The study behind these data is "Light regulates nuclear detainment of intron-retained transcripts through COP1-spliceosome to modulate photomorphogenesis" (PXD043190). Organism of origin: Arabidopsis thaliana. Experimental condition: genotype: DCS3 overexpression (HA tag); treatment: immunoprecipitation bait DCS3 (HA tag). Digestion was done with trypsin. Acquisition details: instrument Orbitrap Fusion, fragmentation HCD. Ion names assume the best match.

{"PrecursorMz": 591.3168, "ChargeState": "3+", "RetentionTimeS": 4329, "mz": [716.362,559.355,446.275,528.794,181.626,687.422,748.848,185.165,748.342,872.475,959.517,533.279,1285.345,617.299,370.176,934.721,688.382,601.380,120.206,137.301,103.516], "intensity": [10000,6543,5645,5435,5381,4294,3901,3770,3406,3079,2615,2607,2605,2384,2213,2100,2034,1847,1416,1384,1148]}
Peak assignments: y4 446.275, y5 559.355, y6 687.422, y9 959.517, y10²⁺ 528.794, b5 617.299, b6 716.362
Putative peptide: KEMDLVPSGQQLSLAR
Confidence in the match: probable
Mods: none | Monoisotopic mass: 1770.9298 Da | Matched intensity: 50% | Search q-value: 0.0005 | Protein match: Ferritin-3, chloroplastic (FER3, Q9LYN2) | Location: 73-88 | Organism: Arabidopsis thaliana | Order not fixed by the main ion series: K1-L5, S8-Q10, S13-R16